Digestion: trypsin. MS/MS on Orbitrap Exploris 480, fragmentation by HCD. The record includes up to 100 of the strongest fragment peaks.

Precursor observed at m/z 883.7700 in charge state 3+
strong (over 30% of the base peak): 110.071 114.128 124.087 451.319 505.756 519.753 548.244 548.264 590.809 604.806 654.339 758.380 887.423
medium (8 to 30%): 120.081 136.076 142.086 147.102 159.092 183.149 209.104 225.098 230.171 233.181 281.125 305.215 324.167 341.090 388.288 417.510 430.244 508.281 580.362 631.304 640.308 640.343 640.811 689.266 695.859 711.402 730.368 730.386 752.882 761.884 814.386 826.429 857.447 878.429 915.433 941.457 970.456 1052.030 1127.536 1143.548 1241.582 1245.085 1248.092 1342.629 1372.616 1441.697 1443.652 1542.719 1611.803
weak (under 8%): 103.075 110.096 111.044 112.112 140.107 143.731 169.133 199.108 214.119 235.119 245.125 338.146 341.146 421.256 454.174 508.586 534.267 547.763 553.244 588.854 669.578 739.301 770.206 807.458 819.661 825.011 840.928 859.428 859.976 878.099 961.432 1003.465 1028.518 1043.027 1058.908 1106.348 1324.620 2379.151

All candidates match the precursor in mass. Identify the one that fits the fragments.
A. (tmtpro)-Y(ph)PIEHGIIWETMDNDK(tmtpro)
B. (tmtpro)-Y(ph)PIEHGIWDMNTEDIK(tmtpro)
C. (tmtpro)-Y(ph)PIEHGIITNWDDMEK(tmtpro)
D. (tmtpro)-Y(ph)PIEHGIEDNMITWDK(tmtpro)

(tmtpro)-Y(ph)PIEHGIITNWDDMEK(tmtpro), candidate C. Looking at matched b and y ions, we get 6 for A, 4 for B, 13 for C and 4 for D.

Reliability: confident, 99%
Fragment annotation:
887.42  b4+
548.24  b1+
110.07  immonium H
654.34  b8++
451.32  y1+
758.38  b3+
711.40  y3+
1342.63  y8+
305.22  whole tag
941.46  y5+
826.43  y4+
695.86  b9-H2O++
761.88  b10++
878.43  precursor-NH3+++ M+1
136.08  immonium Y
580.36  y2+
1241.58  y7+
730.39  a3+
159.09  immonium W
1127.54  y6+
752.88  b10-H2O++
878.10  precursor-NH3+++
1324.62  y8-H2O+
859.43  a4+
961.43  b13-NH3++
421.26  int HGII
534.27  int PIEHG